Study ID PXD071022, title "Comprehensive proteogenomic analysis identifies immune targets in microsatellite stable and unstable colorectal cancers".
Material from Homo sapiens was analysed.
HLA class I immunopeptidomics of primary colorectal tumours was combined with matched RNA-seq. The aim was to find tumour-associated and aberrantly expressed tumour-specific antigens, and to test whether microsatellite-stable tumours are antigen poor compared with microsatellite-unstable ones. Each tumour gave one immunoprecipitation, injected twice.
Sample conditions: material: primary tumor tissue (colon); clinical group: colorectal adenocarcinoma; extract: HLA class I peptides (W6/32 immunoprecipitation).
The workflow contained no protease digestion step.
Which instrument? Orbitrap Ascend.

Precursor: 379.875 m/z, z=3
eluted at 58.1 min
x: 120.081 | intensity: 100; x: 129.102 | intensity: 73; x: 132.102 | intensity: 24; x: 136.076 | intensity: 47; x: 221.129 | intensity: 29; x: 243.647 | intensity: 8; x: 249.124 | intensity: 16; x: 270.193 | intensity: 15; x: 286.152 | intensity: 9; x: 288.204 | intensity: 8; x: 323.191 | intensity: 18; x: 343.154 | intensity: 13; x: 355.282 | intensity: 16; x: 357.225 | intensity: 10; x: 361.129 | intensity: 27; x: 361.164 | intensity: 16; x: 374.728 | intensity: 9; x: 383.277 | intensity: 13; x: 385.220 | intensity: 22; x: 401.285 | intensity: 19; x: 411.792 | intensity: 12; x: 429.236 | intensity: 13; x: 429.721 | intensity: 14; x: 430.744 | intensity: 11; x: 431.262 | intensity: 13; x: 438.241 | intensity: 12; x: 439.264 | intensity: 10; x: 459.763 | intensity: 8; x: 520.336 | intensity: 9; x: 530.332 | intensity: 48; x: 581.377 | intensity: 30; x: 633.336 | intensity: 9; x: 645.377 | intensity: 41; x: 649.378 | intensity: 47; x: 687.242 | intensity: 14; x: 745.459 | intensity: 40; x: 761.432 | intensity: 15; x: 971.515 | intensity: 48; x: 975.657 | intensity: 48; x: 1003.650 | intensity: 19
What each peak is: 120.08 = imm F, 132.10 = y_1+, 385.22 = b_3+, 761.43 = b_6+, 429.24 = b_7-H2O++, 438.24 = b_7++, 357.23 = a_3+, 286.15 = b_2+, 633.34 = b_5+
Top candidate: REVFTKNML
Probability correct: 0.99
Other possibilities: none in contention
Modifications: none
Elemental formula: C50H84N14O14S
Intensity explained: 23%
Cleavages seen: 6 of 8
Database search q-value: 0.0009
Protein: E3 ubiquitin-protein ligase RNF213 (RNF213, Q63HN8)
Residues whose order the peaks leave open: R1-E2, F4-T5